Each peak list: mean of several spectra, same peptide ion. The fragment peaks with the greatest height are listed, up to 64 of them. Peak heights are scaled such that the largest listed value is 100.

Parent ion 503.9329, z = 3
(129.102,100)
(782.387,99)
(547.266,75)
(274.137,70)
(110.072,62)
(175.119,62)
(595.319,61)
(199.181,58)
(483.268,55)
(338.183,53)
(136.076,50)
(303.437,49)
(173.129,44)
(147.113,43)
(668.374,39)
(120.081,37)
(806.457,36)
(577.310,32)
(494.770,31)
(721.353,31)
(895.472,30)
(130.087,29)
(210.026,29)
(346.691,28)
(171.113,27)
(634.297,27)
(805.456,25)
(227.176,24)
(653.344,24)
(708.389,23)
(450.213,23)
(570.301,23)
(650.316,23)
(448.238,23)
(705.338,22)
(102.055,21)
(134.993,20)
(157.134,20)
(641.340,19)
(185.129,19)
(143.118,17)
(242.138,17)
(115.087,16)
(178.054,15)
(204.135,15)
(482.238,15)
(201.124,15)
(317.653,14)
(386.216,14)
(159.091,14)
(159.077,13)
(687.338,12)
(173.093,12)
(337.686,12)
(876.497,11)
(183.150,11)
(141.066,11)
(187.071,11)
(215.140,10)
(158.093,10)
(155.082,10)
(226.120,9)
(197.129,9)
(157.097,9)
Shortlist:
- AATHTLPLASPGM[Oxidation]AR	99%
Modified residues: oxidation on M13
Molecular formula: C64H108N20O20S
Monoisotopic mass: 1508.7769 Da
Matched intensity: 38%
Order not fixed by the main ion series: A1-T5, G12-A14
Fragment annotation:
* 110.072 = imm H
* 115.087 = a2
* 158.093 = y1-NH3
* 175.119 = y1
* 226.120 = b3-H2O
* 242.138 = y5-CH4SO²⁺
* 274.137 = y5²⁺
* 317.653 = y6²⁺
* 337.686 = b7-H2O²⁺
* 346.691 = b7²⁺
* 386.216 = y4-CH4SO
* 450.213 = y4
* 482.238 = b5
* 483.268 = y5-CH4SO
* 547.266 = y5
* 570.301 = y6-CH4SO
* 577.310 = b6-H2O
* 595.319 = b6
* 634.297 = y6
* 641.340 = y7-CH4SO
* 705.338 = y7
* 805.456 = b8
* 876.497 = b9

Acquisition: The sample material stems from Escherichia coli. Dissociation method: HCD.